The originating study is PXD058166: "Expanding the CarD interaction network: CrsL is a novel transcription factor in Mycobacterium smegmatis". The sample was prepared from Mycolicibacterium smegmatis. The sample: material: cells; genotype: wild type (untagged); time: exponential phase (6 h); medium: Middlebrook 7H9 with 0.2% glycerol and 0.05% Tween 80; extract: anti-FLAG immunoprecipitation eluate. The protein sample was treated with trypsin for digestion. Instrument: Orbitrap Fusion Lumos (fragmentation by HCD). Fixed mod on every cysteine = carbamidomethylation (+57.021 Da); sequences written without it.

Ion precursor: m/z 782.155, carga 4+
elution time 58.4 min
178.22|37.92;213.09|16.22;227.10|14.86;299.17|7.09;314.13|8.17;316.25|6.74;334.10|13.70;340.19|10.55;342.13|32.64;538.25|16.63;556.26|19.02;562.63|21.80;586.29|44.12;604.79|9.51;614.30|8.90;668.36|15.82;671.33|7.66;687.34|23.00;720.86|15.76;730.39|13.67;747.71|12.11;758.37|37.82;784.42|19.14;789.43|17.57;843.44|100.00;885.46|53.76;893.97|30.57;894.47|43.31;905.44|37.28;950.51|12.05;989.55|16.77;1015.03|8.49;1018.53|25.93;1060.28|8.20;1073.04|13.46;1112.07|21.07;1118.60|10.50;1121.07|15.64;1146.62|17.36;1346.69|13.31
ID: ANLKEDLTPDELTPELAEKLFATPQEGR [high, 99%]
Formula: C137H221N35O48 | Share of listed intensity explained: 82% | Cleavages seen: 16 of 27 | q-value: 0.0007 | Species: Mycolicibacterium smegmatis | Observed mass: 3124.591 Da
Fragment assignments:
PD internal	213.09
PE internal	227.10
b3	299.17
TPD internal	314.13
PEL internal	340.19
PDE internal	342.13
PDELT internal	556.26
y15 3+	562.63
y5	586.29
b11-H2O 2+	604.79
PELAEK internal	668.36
b6	671.33
y6	687.34
b13 2+	720.86
y13 2+	730.39
y20 3+	747.71
y7	758.37
b7	784.42
y15 2+	843.44
b8	885.46
y16 2+	893.97
y16 2+ isotope	894.47
y8	905.44
y17 2+	950.51
y18 2+	1015.03
y9	1018.53
y20-H2O 2+	1112.07
y20 2+	1121.07
y10	1146.62
y12	1346.69